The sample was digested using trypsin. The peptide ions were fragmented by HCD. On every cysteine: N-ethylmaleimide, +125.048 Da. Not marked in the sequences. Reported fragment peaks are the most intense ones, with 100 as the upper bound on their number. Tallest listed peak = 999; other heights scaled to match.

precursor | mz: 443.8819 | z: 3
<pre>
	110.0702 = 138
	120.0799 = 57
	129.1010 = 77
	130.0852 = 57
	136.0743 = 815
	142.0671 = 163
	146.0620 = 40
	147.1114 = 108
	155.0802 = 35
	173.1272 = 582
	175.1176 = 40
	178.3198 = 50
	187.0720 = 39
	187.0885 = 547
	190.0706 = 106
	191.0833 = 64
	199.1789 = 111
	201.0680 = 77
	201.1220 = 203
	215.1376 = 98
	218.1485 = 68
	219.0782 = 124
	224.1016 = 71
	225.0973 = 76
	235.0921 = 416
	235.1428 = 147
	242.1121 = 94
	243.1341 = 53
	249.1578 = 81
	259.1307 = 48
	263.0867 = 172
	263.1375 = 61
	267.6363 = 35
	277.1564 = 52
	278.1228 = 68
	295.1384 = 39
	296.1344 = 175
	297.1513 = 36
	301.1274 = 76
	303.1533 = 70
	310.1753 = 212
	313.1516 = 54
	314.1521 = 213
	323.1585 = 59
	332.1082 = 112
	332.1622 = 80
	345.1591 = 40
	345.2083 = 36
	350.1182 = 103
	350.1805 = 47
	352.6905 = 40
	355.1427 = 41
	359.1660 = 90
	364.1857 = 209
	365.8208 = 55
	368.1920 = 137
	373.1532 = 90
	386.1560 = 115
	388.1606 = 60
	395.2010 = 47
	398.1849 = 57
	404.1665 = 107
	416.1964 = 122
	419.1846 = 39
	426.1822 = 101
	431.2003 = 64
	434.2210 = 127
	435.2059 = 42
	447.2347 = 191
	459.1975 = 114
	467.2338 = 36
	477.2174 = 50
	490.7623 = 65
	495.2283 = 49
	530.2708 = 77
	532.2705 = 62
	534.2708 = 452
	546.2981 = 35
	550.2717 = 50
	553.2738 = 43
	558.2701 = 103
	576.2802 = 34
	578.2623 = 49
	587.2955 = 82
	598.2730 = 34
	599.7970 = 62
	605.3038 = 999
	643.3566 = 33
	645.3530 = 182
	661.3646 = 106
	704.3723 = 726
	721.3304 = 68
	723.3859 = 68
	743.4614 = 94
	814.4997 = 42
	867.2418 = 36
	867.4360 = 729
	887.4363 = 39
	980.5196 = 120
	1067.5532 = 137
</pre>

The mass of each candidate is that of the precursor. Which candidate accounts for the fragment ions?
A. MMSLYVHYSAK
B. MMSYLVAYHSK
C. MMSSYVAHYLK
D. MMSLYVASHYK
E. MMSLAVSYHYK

D, peptide MMSLYVASHYK. Matches (b and y ions) = 15 for A, 13 for B, 8 for C, 17 for D and 12 for E.

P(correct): 0.99
Ions assigned: 147.1114 y1 | 310.1753 y2 | 447.2347 y3 | 534.2708 y4 | 267.6363 y4²⁺ | 605.3038 y5 | 303.1533 y5²⁺ | 704.3723 y6 | 352.6905 y6²⁺ | 867.4360 y7 | 434.2210 y7²⁺ | 980.5196 y8 | 490.7623 y8²⁺ | 1067.5532 y9 | 599.7970 y10²⁺ | 263.0867 b2 | 350.1182 b3 | 129.1010 y1-H2O | 130.0852 y1-NH3 | 587.2955 y5-H2O | 332.1082 b3-H2O | 235.0921 a2 | 173.1272 int. SL-CO | 191.0833 int. MS-CO | 201.0680 int. MS-H2O | 201.1220 int. SL | 219.0782 int. MS | 225.0973 int. SH | 235.1428 int. YV-CO | 249.1578 int. LY-CO | 263.1375 int. YV | 277.1564 int. LY | 278.1228 int. ASH-H2O | 296.1344 int. ASH | 301.1274 int. HY | 314.1521 int. MSL-H2O | 332.1622 int. MSL | 364.1857 int. SLY | 388.1606 int. SHY | 395.2010 int. VASH | 459.1975 int. ASHY | 495.2283 int. MSLY | 110.0702 Imm-H | 136.0743 Imm-Y